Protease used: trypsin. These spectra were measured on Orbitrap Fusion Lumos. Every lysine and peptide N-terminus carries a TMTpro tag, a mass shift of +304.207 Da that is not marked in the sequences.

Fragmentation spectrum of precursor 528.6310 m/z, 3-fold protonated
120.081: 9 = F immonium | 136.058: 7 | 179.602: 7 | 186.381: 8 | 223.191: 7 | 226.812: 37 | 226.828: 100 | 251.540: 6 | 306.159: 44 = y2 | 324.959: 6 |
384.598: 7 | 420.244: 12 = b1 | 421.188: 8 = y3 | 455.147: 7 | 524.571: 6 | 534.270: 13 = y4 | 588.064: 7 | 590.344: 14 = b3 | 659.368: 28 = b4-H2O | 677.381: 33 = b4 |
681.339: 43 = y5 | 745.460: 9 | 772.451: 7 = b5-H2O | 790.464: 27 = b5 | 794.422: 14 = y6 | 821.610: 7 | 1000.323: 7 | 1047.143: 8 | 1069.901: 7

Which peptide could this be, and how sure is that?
{"DLGSLIFIDMR": "almost certain, 99%"}

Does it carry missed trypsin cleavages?
The peptide contains none.